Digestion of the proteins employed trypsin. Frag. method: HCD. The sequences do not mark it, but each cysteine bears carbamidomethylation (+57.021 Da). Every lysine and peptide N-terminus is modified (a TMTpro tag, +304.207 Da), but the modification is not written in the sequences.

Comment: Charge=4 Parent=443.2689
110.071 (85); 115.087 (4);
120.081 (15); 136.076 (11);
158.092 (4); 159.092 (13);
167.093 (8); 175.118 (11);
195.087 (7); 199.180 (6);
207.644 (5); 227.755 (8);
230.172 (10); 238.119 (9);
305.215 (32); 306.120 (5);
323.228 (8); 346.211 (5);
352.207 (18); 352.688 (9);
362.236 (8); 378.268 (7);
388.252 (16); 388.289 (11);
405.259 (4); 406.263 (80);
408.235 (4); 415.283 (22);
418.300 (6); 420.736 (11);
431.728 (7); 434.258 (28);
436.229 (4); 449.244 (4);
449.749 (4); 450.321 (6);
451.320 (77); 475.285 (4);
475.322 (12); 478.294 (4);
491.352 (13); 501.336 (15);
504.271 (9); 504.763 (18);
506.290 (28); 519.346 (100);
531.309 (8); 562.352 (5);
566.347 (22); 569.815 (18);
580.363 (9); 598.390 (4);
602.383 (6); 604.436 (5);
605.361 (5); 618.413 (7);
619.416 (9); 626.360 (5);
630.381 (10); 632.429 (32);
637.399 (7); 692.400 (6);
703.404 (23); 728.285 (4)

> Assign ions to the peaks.
b2 519.346
immonium H 110.071
b1 406.263
y1 451.320
intact tag 305.215
b3 632.429
y3 703.404
y2 566.347
y6-NH3²⁺ 504.763
y3²⁺ 352.207
y7²⁺ 569.815
b2-H2O 501.336
a2 491.352
y4²⁺ 420.736
y6-H2O²⁺ 504.271
internal GH-CO 167.093
a1 378.268
internal GH 195.087
y8²⁺ 626.360
a3 604.436
y5²⁺ iso1 449.749
internal LQGH 436.229
y5²⁺ 449.244

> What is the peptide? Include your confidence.
1) TLLLQGHHDK (0.99)

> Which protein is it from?
WD repeat and FYVE domain-containing protein 1 (WDFY1, Q8IWB7), residues 235 to 244.

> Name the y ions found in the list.
y1, y2, y3, y4, y5, y7 and y8.

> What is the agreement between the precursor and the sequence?
Error +1.1 ppm vs. calculated m/z 443.2684.

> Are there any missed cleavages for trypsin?
There are none.